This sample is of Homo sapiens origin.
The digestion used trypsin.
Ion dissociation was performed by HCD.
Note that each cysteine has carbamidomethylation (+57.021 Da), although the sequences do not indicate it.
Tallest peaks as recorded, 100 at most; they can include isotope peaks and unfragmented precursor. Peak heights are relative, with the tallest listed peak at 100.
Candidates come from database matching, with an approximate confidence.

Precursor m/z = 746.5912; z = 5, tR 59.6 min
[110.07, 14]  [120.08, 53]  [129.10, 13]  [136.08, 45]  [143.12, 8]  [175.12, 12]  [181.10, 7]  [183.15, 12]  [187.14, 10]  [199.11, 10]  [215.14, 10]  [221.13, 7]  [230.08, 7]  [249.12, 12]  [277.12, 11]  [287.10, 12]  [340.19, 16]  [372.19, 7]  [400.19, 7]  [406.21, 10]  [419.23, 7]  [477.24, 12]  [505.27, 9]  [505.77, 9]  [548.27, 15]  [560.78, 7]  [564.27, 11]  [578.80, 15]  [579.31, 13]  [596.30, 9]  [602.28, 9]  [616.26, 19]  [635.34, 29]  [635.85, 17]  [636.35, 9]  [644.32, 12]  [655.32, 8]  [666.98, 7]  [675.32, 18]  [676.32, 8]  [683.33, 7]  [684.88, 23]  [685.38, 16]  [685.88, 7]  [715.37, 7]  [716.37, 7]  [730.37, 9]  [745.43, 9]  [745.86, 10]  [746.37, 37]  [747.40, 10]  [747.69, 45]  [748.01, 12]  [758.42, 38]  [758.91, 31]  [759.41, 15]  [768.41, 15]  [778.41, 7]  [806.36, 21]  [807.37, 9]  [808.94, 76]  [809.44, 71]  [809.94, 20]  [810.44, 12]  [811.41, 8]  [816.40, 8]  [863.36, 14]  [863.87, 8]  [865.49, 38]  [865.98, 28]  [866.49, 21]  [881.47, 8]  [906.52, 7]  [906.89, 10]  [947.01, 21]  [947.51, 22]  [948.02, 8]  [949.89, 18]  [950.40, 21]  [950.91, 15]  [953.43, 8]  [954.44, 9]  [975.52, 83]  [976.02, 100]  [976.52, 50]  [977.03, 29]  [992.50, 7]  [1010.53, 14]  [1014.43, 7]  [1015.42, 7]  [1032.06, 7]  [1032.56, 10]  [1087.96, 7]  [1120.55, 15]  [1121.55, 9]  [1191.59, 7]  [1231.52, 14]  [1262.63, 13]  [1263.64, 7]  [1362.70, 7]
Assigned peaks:
- 175.12: y1
- 505.27: y9++
- 578.80: y10++
- 635.34: y11++
- 684.88: y12++
- 758.42: y13++
- 808.94: y14++
- 865.49: y15++
- 947.01: y16++
- 975.52: y17++
- 1032.06: y18++
- 992.50: y9-NH3
- 419.23: b4-H2O
- 548.27: b5-H2O
- 1120.55: b10-H2O
- 560.78: b10-H2O++
- 1191.59: b11-H2O
- 596.30: b11-H2O++
- 1262.63: b12-H2O
- 199.11: a2
- 187.14: IT-CO internal
- 215.14: IT internal
- 221.13: TF-CO internal
- 230.08: DN internal
- 249.12: TF internal
- 287.10: GDN internal
- 340.19: PLE internal
- 400.19: GDNI internal
- 110.07: Imm-H
- 120.08: Imm-F
- 136.08: Imm-Y
- 505.77: y9++ isotope
- 579.31: y10++ isotope
- 635.85: y11++ isotope
- 636.35: y11++ 2nd isotope
- 685.38: y12++ isotope
- 685.88: y12++ 2nd isotope
- 758.91: y13++ isotope
- 759.41: y13++ 2nd isotope
- 809.44: y14++ isotope
- 809.94: y14++ 2nd isotope
- 810.44: y14++ 3rd isotope
- 947.51: y16++ isotope
- 948.02: y16++ 2nd isotope
- 976.02: y17++ isotope
- 976.52: y17++ 2nd isotope
- 977.03: y17++ 3rd isotope
- 1032.56: y18++ isotope
- 1121.55: b10-H2O isotope
- 1263.64: b12-H2O isotope
Suggested sequence: EPPLELKDTDAAVGDNIGYITFVLFPRHTNASAR at M+1
Chance of being right: 90%
Mods: none; Molecular formula: C167H259N45O52; Calculated mass: 3726.9006 Da; Explained intensity: 64%; Bonds covered: 11 of 33; Source protein: Actin-related protein 2/3 complex subunit 2 (ARPC2, O15144); Order taken from the database: E1-N16, P26-A33